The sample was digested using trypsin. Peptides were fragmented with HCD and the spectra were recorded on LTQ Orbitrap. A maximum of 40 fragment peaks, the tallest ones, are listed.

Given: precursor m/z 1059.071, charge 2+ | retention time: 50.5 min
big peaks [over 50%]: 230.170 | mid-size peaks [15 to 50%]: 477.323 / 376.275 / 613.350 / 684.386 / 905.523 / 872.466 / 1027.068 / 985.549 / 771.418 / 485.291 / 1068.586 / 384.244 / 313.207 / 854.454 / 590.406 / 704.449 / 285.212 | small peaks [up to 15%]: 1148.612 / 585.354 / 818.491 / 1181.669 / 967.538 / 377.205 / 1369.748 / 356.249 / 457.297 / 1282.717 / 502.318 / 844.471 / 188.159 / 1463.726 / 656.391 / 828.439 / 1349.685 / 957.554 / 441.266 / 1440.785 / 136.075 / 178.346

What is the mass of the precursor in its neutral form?
That works out to 2116.127 Da: (m/z − 1.00728) × 2.

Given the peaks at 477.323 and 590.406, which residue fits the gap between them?
Between the peaks lies a gap of 113.083, matching leucine or isoleucine (L/I), for which the residue mass is 113.084.

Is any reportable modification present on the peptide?
Yes. Modification entry: a TMT 6/10/11-plex tag on the N-terminus, oxidation on M1 and a TMT 6/10/11-plex tag on K15.

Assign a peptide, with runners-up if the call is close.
{"[TMT6plex]-M[Oxidation]ATQASTLYSNNITK[TMT6plex]": "very high"}

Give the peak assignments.
ion	m/z
Y immonium	136.075
cleaved tag	230.170
y(1)	376.275
b(1)	377.205
b(2)-CH4SO	384.244
y(2)	477.323
b(3)-CH4SO	485.291
y(3)	590.406
b(4)-CH4SO	613.350
b(5)-CH4SO	684.386
y(4)	704.449
b(6)-CH4SO	771.418
y(5)	818.491
b(7)-CH4SO	872.466
y(6)	905.523
b(8)-CH4SO	985.549
parent-CH4SO^2+	1027.068
y(7)	1068.586
b(9)-CH4SO	1148.612
y(8)	1181.669
y(9)	1282.717
b(11)-CH4SO	1349.685
y(10)	1369.748
y(11)	1440.785
b(12)-CH4SO	1463.726

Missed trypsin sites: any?
None.